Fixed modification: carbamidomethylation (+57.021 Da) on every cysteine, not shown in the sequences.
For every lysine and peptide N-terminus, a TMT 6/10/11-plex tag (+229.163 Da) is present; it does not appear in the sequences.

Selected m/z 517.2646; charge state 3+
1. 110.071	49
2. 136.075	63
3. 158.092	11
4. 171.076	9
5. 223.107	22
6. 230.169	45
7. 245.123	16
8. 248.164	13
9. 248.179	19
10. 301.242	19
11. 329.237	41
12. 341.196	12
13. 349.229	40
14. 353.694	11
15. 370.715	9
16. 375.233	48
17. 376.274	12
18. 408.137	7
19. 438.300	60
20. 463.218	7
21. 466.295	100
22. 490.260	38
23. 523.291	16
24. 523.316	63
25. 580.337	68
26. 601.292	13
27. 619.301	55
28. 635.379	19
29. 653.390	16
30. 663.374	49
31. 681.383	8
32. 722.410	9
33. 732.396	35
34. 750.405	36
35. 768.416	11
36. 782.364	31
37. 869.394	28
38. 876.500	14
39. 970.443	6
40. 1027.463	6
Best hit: VHGGTSYEDISR (99%)
Share of listed intensity explained: 79% | Order not fixed by the main ion series: I10-R12
Identified fragments: 466.295 = b2; 580.337 = b4; 136.075 = imm Y; 523.316 = b3; 438.300 = a2; 619.301 = y5; 663.374 = b5-H2O; 110.071 = imm H; 375.233 = y3; 230.169 = intact tag; 329.237 = b1; 490.260 = y4; 750.405 = b6-H2O; 782.364 = y6; 869.394 = y7; 301.242 = a1; 653.390 = a5; 245.123 = y2-NH3; 601.292 = y5-H2O; 341.196 = b5^2+; 768.416 = b6; 158.092 = y1-NH3; 681.383 = b5; 408.137 = internal YED; 970.443 = y8; 1027.463 = y9

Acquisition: The sample originates from Nematostella vectensis. Protease for the digest: trypsin. Mass spectrometer used: Q Exactive.